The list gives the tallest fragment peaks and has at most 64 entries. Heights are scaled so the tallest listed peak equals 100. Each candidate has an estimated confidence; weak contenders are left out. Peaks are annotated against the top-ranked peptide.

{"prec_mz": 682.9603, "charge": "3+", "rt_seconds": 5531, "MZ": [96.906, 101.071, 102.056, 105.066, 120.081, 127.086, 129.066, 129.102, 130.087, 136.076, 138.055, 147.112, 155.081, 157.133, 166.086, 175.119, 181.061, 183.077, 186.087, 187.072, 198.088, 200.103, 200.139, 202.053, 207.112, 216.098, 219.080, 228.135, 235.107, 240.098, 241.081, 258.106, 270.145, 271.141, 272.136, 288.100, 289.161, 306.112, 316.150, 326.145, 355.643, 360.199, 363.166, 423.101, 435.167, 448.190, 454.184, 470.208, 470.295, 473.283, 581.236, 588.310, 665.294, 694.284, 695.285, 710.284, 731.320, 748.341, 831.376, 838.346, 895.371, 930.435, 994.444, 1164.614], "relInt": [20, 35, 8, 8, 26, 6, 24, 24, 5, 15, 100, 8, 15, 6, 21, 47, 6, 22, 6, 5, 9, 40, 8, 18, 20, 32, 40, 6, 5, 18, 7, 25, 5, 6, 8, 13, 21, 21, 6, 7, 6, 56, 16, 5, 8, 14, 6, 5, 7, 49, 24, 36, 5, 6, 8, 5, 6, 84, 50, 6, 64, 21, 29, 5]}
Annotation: 101.071 -> Q immonium, 102.056 -> E immonium, 120.081 -> F immonium, 155.081 -> b2-CH4SO, 175.119 -> y1, 186.087 -> AN internal, 198.088 -> QS-H2O internal, 200.139 -> QV-CO internal, 207.112 -> SF-CO internal, 216.098 -> QS internal, 219.080 -> b2, 228.135 -> QV internal, 235.107 -> SF internal, 240.098 -> QE-H2O internal, 258.106 -> QE internal, 272.136 -> y2-NH3, 288.100 -> b3-H2O, 289.161 -> y2, 306.112 -> b3, 360.199 -> y3, 363.166 -> SFQ internal, 423.101 -> M(ox)C(cam)D internal, 435.167 -> b4-H2O, 448.190 -> y7++, 473.283 -> y4, 581.236 -> b5, 588.310 -> y5, 710.284 -> b6, 731.320 -> y6-NH3, 748.341 -> y6, 831.376 -> y7-CH4SO, 838.346 -> b7, 895.371 -> y7, 994.444 -> y8
Best match: AM(ox)SFQEQSQVM(ox)C(cam)DLANR
How sure: 99%
Calculated mass: 2045.8605 Da
Matched intensity: 65%
Cleavages seen: 13 of 16
Precursor neutral mass: 2045.859 Da

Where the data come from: Taxon: Phormidium sp. OSCR. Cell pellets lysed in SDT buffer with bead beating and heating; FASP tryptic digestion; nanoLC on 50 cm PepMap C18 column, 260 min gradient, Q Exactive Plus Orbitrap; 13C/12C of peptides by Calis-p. Sample conditions: material: cell pellet; treatment: 13C-bicarbonate (2% 13C); setting: stirred photobioreactor, 16:8 h light:dark. Digestion enzyme: trypsin. Fragmentation type: HCD.